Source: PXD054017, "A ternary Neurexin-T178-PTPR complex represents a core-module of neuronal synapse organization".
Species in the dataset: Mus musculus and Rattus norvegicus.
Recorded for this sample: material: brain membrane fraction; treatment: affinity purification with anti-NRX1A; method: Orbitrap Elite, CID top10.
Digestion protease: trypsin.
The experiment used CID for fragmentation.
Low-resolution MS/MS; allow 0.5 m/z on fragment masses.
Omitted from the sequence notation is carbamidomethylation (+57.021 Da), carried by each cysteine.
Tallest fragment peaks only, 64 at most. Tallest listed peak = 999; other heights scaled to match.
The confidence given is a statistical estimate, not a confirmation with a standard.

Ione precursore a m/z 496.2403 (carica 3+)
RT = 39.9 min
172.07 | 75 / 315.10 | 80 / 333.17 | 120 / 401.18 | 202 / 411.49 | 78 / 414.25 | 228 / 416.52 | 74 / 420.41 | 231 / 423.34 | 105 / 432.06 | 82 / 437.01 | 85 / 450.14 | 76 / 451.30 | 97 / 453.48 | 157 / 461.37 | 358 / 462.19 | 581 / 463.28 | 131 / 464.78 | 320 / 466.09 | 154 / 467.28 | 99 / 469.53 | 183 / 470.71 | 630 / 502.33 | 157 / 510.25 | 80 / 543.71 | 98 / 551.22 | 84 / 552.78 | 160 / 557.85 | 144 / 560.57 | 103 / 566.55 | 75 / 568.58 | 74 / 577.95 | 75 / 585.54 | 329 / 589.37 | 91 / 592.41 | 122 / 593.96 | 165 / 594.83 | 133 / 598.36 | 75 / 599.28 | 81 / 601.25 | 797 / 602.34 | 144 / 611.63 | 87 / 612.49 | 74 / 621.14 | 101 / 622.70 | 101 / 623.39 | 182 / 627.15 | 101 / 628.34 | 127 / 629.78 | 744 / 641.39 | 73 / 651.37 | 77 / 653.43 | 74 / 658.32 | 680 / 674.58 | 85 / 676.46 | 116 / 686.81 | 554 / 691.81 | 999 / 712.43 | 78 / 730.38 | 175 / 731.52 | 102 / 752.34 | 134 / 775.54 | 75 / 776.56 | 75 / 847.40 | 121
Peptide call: NGGGPTYQLHEWK, probability 0.99
Modified residues: none
Molecular formula: C67H95N19O20
Calculated monoisotopic mass: 1485.7001 Da
Precursor error: -0.7 ppm
Explained intensity: 36%
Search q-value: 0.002
Observed mass: 1485.699 Da
Order not fixed by the main ion series: Y7-Q8, W12-K13
Fragment annotation:
172.07 b2
315.10 y2-H2O or b7-H2O++
333.17 y2
462.19 y3
463.28 y3 isotope
502.33 y7++
552.78 y8++
577.95 b11++
599.28 y4
601.25 y9++
629.78 y10++
658.32 y11++
686.81 y12++
712.43 y5
775.54 b8